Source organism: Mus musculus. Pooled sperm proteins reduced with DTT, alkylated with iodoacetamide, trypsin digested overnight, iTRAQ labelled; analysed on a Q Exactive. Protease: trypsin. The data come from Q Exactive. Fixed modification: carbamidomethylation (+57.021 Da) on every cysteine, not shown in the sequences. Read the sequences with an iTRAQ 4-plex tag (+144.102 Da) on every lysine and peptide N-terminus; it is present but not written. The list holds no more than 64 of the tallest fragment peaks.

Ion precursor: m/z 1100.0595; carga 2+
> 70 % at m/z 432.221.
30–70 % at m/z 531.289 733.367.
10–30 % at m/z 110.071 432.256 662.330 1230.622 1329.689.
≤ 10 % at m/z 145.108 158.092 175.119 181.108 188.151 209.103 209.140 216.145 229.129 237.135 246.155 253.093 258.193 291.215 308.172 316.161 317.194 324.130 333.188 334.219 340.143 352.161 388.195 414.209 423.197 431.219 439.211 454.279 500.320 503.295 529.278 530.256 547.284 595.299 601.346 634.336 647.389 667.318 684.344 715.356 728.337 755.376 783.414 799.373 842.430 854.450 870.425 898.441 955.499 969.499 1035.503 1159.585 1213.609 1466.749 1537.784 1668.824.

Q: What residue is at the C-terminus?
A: Arginine (R).

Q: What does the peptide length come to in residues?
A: The peptide has 20 residues.

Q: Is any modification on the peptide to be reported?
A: The answer is no.

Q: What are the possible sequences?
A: ATDVMAHVAGFTVAHDVSAR (confidence 99%)

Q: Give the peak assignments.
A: 110.071 = Imm-H, 145.108 = cleaved tag, 158.092 = y1-17, 175.119 = y1, 181.108 = int(AH-28), 188.151 = a1, 209.103 = int(AH), 209.140 = int(HV-28), 216.145 = b1, 229.129 = y2-17, 237.135 = int(HV), 246.155 = y2, 253.093 = int(HD), 308.172 = int(AHV), 316.161 = y3-17, 317.194 = b2, 324.130 = int(AHD), 333.188 = y3, 340.143 = int(MAH), 352.161 = int(HDV), 414.209 = b3-18, 423.197 = int(VAHD), 432.221 = b3, 432.256 = y4, 439.211 = int(VMAH), 503.295 = a4, 529.278 = y5-18, 530.256 = y5-17, 531.289 = b4, 547.284 = y5, 634.336 = a5, 662.330 = b5, 667.318 = y6-17, 684.344 = y6, 715.356 = b6-18, 733.367 = b6, 755.376 = y7, 842.430 = a7, 854.450 = y8, 870.425 = b7, 955.499 = y9, 969.499 = b8, 1159.585 = y11, 1230.622 = y12, 1329.689 = y13, 1466.749 = y14, 1537.784 = y15, 1668.824 = y16

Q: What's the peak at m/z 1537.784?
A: The ion at m/z 1537.784 is y15, corresponding to the last 15 residues (AHVAGFTVAHDVSAR), charge 1+.

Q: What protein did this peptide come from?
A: Oxaloacetate tautomerase Fahd2a, mitochondrial (Fahd2a, Q3TC72), residues 175 to 194.